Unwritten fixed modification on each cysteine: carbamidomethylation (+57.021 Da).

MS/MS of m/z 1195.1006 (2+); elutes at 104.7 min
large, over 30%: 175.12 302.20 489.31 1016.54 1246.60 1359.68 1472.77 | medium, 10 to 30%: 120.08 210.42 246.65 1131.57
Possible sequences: {"IQADDFQVLLDDINNADVSKR": "fairly confident, 90%"}
Molecular formula: C102H165N29O37; Calculated monoisotopic mass: 2388.1921 Da; Precursor error: -2.3 ppm; Cleavages seen: 7 of 20; Protein: AAA+ ATPase domain-containing protein (PHATRDRAFT_42728, B7FPB9); Taxon: Phaeodactylum tricornutum; Measured neutral mass: 2388.187 Da
Fragment ions:
y13: 1472.77
y12: 1359.68
y11: 1246.60
y1: 175.12
y4: 489.31
y9: 1016.54
y10: 1131.57
immonium F: 120.08

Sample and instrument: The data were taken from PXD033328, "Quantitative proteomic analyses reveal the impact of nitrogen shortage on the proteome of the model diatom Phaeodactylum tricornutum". The sample was obtained from Phaeodactylum tricornutum. Enzyme used for proteolysis: trypsin. Spectra from Q Exactive HF, fragmentation method HCD.